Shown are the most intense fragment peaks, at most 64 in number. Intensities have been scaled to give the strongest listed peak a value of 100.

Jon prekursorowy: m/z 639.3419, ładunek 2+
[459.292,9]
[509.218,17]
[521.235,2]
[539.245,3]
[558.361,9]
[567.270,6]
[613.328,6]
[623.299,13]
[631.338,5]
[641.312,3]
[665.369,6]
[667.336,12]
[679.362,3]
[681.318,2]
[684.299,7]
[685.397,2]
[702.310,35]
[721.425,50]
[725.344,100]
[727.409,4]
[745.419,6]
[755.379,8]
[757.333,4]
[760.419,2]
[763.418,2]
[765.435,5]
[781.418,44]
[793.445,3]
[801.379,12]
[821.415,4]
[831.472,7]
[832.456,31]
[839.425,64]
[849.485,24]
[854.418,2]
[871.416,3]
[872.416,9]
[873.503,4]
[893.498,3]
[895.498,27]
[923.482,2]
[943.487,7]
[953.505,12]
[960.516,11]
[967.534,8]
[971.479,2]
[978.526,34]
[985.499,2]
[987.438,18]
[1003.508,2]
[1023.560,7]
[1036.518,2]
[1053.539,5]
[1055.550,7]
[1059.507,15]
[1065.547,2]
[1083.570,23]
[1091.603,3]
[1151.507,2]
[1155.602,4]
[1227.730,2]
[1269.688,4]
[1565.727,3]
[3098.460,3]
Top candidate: EGLEQYVALQK (confident)
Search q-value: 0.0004 | From protein: Aminotransferase (aspB, Q18BK6) | Protein positions: 388-398
Annotation:
mz,ion
459.292,y4
558.361,y5
721.425,y6
849.485,y7
978.526,y8
1091.603,y9
1003.508,b9
832.456,y7-17
960.516,y8-18
539.245,b5-18
702.310,b6-18
801.379,b7-18
872.416,b8-18
985.499,b9-18

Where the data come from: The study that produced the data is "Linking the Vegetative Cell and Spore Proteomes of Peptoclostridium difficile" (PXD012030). The origin of the sample is Clostridioides difficile 630. Recorded for this sample: strain: 630; method: 15N metabolic labelling; ZIC-HILIC fractionation; nanoLC FT-ICR MS/MS. The protein sample was treated with trypsin for digestion.